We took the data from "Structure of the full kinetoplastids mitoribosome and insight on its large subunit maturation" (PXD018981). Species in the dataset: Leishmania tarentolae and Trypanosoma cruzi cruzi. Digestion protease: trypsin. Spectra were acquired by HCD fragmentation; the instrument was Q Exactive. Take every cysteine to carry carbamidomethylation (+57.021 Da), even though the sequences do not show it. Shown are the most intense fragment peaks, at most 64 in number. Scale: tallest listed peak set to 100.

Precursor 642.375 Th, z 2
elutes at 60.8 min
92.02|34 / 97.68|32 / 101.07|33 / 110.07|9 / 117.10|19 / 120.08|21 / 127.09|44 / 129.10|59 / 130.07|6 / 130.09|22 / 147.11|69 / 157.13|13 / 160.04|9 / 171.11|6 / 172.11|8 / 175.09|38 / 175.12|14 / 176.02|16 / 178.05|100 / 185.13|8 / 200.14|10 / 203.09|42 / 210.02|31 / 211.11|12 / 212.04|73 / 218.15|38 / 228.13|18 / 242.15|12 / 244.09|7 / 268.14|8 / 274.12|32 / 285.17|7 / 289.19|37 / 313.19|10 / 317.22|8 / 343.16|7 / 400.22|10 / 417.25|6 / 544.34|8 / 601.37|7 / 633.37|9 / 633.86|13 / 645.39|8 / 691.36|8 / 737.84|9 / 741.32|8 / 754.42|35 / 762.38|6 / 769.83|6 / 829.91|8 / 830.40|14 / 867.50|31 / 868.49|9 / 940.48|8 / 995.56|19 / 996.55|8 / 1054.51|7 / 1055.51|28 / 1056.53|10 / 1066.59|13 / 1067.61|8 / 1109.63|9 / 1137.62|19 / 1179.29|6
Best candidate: QRIGEVALQAAK
Match confidence: near certain
PTMs: none
Elemental formula: C55H98N18O17
Calculated monoisotopic mass: 1282.7357 Da
Matched intensity: 36%
Bond coverage: 7 of 11
Protein: Methylcrotonoyl-coa carboxylase biotinylated subunitprotein-like protein (LtaPh_3136200, A0A640KPA4)
Taxon: Leishmania tarentolae
Assigned peaks: 147.11 [y1]; 129.10 [y1-H2O]; 218.15 [y2]; 289.19 [y3]; 754.42 [b7]; 101.07 [a1]; 867.50 [b8]; 130.09 [y1-NH3]; 995.56 [b9]; 1066.59 [b10]; 633.86 [precursor-NH3++]; 313.19 [internal ALQ]; 400.22 [y4-NH3]; 200.14 [y2-H2O]; 868.49 [y9-H2O]; 633.37 [precursor-H2O++]; 268.14 [b2-NH3]; 601.37 [y6]; 285.17 [b2]; 417.25 [y4]